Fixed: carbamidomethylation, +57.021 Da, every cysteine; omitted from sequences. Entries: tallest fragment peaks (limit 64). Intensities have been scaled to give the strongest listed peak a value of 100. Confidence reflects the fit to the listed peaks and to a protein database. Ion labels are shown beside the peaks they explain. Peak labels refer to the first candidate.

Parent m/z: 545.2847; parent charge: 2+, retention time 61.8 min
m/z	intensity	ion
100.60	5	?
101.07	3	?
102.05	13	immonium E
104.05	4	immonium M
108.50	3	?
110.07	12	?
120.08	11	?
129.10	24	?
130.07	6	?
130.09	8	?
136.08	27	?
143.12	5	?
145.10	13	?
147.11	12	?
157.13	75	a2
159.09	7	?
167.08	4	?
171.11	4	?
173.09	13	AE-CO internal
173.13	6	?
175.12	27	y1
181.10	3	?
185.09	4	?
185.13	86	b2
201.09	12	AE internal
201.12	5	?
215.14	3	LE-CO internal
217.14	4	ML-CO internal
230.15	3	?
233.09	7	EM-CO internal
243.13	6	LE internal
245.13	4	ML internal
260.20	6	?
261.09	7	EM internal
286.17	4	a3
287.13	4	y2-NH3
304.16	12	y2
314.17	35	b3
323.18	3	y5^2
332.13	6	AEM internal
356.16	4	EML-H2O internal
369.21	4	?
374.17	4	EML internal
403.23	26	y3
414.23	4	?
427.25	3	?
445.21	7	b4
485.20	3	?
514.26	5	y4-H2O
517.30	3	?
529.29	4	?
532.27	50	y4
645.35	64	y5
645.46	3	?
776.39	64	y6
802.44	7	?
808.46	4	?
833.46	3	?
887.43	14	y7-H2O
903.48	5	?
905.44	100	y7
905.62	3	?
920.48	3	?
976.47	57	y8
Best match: LAEMLEVER (0.99)
Monoisotopic mass: 1088.5536 Da | Precursor error: +1.1 ppm | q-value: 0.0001 | Species: Marchantia polymorpha | Precursor neutral mass: 1088.555 Da | Order taken from the database: none

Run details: The sample under study is from Marchantia polymorpha. Experimental condition: run type: fraction series; material: thallus with rhizoids; pooled conditions: Tak-1, Tak-2, Mpfer-1, Mpmri-1; extract: strong cation exchange fractionation; fraction: SCX fraction 7. Digested with trypsin. The spectra come from Q Exactive Plus, and fragmentation was by HCD.